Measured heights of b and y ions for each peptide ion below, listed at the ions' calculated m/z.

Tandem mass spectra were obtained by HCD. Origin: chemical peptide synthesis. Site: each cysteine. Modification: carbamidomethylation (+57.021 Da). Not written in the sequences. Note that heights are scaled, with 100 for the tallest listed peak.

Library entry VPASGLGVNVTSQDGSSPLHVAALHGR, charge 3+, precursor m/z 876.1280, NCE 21
(197.128 22.2) b2
(232.140 3.7) y2
(268.166 14.8) b3
(355.198 16.7) b4
(369.199 9.3) y3
(412.219 13.0) b5
(430.746 9.3) y8 2+
(482.283 3.7) y4
(525.303 35.2) b6
(535.815 24.1) y10 2+
(553.320 5.6) y5
(579.331 7.4) y11 2+
(582.325 11.1) b7
(624.358 16.7) y6
(651.357 48.1) y13 2+
(681.393 24.1) b8
(708.871 7.4) y14 2+
(723.426 11.1) y7
(795.436 5.6) b9
(816.416 16.7) y16 2+
(860.485 7.4) y8
(866.940 50.0) y17 2+
(894.504 16.7) b10
(916.474 11.1) y18 2+
(952.479 16.7) b20 2+
(973.496 61.1) y19 2+
(995.552 5.6) b11
(1002.013 16.7) b21 2+
(1023.030 22.2) y20 2+
(1051.541 100.0) y21 2+
(1070.622 13.0) y10
(1073.050 3.7) b23 2+
(1108.083 24.1) y22 2+
(1136.593 24.1) y23 2+
(1180.109 33.3) y24 2+
(1198.122 5.6) b25 2+
(1215.628 48.1) y25 2+
(1264.154 5.6) y26 2+
(1325.670 14.8) b14

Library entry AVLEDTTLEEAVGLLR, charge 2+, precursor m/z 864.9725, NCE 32
(171.113 67.0) b2
(175.119 18.0) y1
(284.197 36.0) b3
(288.203 15.0) y2
(401.287 9.0) y3
(413.239 9.0) b4
(458.309 59.0) y4
(528.266 7.0) b5
(557.377 27.0) y5
(628.414 42.0) y6
(629.314 7.0) b6
(730.362 4.0) b7
(757.457 56.0) y7
(843.446 2.0) b8
(886.499 100.0) y8
(972.488 2.0) b9
(999.583 69.0) y9
(1100.631 64.0) y10
(1201.679 46.0) y11
(1316.706 71.0) y12
(1445.748 49.0) y13
(1558.832 18.0) y14

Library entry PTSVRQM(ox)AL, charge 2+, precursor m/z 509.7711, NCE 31
(132.102 7.0) y1
(199.108 24.0) b2
(203.139 6.0) y2
(335.188 5.0) b6 2+
(385.208 4.0) b4
(408.705 22.0) b7 2+
(444.224 12.0) b8 2+
(634.334 14.0) y5
(733.403 9.0) y6
(820.435 100.0) y7
(887.440 6.0) b8
(921.482 88.0) y8

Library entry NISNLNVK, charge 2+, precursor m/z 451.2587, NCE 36
(147.113 62.0) y1
(228.134 44.0) b2
(246.181 32.0) y2
(315.166 34.0) b3
(360.224 31.0) y3
(429.209 32.0) b4
(473.308 18.0) y4
(587.351 14.0) y5
(674.383 100.0) y6
(787.467 6.0) y7

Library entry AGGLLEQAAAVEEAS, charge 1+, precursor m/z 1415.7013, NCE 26
(299.171 3.0) b4
(412.255 7.0) b5
(534.241 1.0) y5
(541.298 12.0) b6
(605.278 2.0) y6
(669.357 24.0) b7
(676.315 2.0) y7
(740.394 57.0) b8
(747.352 6.0) y8
(811.431 73.0) b9
(875.411 7.0) y9
(882.468 100.0) b10
(981.536 87.0) b11
(1004.453 3.0) y10
(1110.579 29.0) b12
(1117.537 1.0) y11
(1239.622 26.0) b13
(1310.659 21.0) b14

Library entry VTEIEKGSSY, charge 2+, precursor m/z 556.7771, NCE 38
(182.081 45.0) y1
(201.123 49.0) b2
(269.113 21.0) y2
(330.166 9.0) b3
(541.262 100.0) y5
(670.304 56.0) y6
(783.388 49.0) y7
(912.431 26.0) y8
(1013.479 17.0) y9